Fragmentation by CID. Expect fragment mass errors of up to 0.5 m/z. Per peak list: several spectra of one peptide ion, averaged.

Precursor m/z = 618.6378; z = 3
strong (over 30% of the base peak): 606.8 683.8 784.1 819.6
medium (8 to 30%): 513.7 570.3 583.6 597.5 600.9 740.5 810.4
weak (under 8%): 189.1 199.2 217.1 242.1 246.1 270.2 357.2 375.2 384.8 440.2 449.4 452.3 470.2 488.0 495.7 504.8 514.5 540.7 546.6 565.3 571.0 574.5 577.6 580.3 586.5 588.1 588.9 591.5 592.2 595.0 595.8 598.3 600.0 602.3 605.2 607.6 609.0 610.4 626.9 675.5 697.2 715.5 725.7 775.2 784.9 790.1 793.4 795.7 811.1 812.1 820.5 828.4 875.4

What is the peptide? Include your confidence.
DTASLNILEEHQQEAR (very strong, 99%)

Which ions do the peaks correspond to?
y7^2+ (449.4) | y8^2+ +E (513.7) | y9^2+ +L (570.3) | y10^2+ +I (626.9) | y11^2+ +N (683.8) | y13^2+ +SL (784.1) | y14^2+ +A (819.6) | b2 +DT (217.1) | b8 (828.4) | b3-H2O (270.2) | y12^2+ or b13^2+ (740.5) | b8-H2O or y14-H2O^2+ (810.4)

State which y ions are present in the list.
y7, y8, y9, y10, y11, y13 and y14.